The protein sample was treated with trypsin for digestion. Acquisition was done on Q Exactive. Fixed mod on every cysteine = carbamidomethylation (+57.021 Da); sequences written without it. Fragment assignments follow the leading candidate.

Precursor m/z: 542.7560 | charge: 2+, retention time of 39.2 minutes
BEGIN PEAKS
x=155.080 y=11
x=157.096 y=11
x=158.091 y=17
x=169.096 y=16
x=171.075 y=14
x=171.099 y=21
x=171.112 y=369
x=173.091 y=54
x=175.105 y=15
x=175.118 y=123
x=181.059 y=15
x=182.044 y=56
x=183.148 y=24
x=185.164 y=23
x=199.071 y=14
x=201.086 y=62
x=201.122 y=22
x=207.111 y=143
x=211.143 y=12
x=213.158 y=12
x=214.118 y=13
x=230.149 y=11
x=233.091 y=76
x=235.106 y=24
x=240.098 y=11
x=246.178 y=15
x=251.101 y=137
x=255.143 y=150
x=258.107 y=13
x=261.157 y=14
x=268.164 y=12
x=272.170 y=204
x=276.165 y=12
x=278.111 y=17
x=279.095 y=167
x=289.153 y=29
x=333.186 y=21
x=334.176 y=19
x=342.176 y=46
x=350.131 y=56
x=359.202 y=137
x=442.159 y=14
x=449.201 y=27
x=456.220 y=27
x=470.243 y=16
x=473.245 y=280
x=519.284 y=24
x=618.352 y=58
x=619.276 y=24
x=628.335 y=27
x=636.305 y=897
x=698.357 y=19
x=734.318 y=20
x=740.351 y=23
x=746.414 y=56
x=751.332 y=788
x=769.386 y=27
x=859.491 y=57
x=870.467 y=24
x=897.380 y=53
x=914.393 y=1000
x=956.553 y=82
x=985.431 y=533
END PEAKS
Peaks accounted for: y1 +R at 175.12 | y2 +P at 272.17 | y3 +S at 359.20 | y4 +N at 473.25 | y5 +Y at 636.31 | y6 +D at 751.33 | y7 +Y at 914.39 | y8 +A at 985.43 | b2 +VA at 171.11 | b3 +Y at 334.18 | b4 +D at 449.20 | y1-NH3 at 158.09 | y2-NH3 at 255.14 | y3-NH3 at 342.18 | y4-NH3 at 456.22 | y5-NH3 at 619.28 | AY-CO internal at 207.11 | AY internal at 235.11 | YD-CO internal at 251.10 | YN internal at 278.11 | YD internal at 279.10 | AYD internal at 350.13 | YDY internal at 442.16
Call: VAYDYNSPR 99%
Calculated monoisotopic mass: 1083.4985 Da
Matched intensity: 83%
Cleavages seen: 8 of 8
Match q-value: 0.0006
Residues the ladder does not order: none